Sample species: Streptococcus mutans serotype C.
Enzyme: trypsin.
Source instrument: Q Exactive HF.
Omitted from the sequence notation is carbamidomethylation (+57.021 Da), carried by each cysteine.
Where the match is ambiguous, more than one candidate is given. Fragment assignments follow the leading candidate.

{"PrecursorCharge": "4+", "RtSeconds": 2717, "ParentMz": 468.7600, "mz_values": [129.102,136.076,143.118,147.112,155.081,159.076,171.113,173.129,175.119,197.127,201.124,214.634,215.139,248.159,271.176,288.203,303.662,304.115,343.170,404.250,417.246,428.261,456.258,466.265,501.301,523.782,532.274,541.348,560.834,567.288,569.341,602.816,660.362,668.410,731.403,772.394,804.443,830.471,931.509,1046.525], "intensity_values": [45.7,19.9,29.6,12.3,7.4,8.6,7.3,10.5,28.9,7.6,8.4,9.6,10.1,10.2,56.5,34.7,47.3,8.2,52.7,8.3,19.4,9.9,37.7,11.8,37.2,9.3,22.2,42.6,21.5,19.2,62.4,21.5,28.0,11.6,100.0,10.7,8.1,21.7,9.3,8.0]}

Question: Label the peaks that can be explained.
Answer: 175.119 y1 +R; 288.203 y2 +L; 417.246 y3 +E; 532.274 y4 +D; 660.362 y5 +K; 731.403 y6 +A; 830.471 y7 +V; 931.509 y8 +T; 466.265 y8(2+); 523.782 y9(2+) +D; 567.288 y10(2+) +S; 602.816 y11(2+) +A; 343.170 b3 +ADR; 456.258 b4 +I; 569.341 b5 +I; 668.410 b6 +V; 271.176 y2-17; 159.076 a2; 428.261 a4; 541.348 a5; 143.118 internal VA-28; 171.113 internal VA; 173.129 internal TV-28; 201.124 internal TV; 304.115 internal SDT

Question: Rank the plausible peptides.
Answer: ADRIIVASDTVAKDELR
Confidence: firm, 99%

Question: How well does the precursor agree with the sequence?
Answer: We calculate m/z 468.7601, so the error is -0.2 ppm.

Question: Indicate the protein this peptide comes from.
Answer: PTS system mannose-specific EIIAB component (IGS65_009095, A0AAX1K2V9), residues 194 to 210.

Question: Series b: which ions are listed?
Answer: b3, b4, b5 and b6.

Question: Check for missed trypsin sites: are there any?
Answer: Yes, 2; the enzyme did not cut after R3 and K13.